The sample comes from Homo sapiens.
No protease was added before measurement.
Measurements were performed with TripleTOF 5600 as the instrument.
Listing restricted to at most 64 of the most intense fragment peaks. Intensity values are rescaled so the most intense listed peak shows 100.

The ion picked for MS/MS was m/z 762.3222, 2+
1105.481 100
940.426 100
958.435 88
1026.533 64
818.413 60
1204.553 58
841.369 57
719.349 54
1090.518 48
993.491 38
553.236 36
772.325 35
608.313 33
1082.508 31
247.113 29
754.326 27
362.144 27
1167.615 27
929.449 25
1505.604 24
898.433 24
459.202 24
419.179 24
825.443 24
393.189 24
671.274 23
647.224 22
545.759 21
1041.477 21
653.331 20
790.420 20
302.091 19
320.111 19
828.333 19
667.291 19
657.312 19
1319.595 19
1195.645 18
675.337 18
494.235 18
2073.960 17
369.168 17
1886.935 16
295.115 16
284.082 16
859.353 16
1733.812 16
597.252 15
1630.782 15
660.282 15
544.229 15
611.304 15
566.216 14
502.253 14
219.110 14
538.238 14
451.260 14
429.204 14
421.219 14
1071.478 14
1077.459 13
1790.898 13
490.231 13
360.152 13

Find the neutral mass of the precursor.
1522.630 Da [(m/z − 1.00728) × 2].

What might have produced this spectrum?
#1 DPAHSYTSVM(ox)VDGE | 99%

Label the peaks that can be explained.
  302.091 y(3)-18
  320.111 y(3)
  362.144 int M(ox)VD
  393.189 int PAHS
  419.179 y(4)
  459.202 int AHSY
  544.229 b(10)-18(2+)
  553.236 b(10)(2+)
  566.216 y(5)
  657.312 int PAHSYT
  660.282 b(12)(2+)
  671.274 b(6)
  754.326 b(7)-18
  772.325 b(7)
  841.369 b(8)-18
  859.353 b(8)
  940.426 b(9)-18
  958.435 b(9)
  1041.477 b(10)-64
  1077.459 a(10)
  1105.481 b(10)
  1204.553 b(11)
  1319.595 b(12)

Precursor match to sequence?
Calc. m/z 762.3196, error +3.4 ppm.

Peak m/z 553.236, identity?
You are looking at b(10)(2+) at m/z 553.236, which corresponds to the first 10 residues (DPAHSYTSVM), charge 2+.

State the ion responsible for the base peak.
For m/z 1105.481, the assignment is b(10): the first 10 residues (DPAHSYTSVM), charge 1+.

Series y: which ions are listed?
y3, y4 and y5.